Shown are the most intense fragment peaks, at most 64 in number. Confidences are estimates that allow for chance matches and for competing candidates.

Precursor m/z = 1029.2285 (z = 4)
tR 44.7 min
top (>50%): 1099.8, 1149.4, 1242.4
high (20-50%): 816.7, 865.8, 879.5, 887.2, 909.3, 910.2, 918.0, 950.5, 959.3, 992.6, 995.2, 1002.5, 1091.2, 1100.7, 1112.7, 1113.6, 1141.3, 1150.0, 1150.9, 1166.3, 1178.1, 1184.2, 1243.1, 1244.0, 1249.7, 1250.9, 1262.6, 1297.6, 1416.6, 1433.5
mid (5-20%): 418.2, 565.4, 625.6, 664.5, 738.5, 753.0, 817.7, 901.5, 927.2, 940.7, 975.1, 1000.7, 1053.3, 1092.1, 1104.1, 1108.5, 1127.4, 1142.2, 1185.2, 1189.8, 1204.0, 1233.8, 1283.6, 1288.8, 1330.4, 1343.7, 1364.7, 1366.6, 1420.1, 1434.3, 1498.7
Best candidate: VNYKDRSPC[Carbamidomethyl]YGYQWVSEEHEEAHHTAYLVFSPSK
Reliability: fairly high, 90%
Mods: carbamidomethylation on C9; Molecular formula: C185H261N49O57S; Matched intensity: 42%; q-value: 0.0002; From protein: Alpha-2-macroglobulin (A2M, P01023); Protein positions: 423-456; Organism: Homo sapiens; Neutral mass: 4112.885 Da
Peak identities: y4 418.2, y5 565.4, y11++ 625.6, y6 664.5, b13++ 816.7, b14++ 909.3, b22+++ 910.2, y16++ 927.2, y8 940.7, b15++ 959.3, b16++ 1002.5, y19++ 1099.8, y10 1112.7, y28+++ or b27+++ 1113.6, y20++ 1149.4, y30+++ 1204.0, y21++ 1242.4, y11 1249.7, b10 1283.6, b22++ 1364.7, y24++ 1416.6, b23++ 1433.5

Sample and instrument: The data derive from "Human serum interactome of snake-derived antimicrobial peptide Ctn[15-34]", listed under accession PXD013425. The sample was taken from Homo sapiens. The proteins had been digested by trypsin. Instrument: LTQ Orbitrap Velos; fragmentation: CID. Low-resolution MS/MS; allow 0.5 m/z on fragment masses.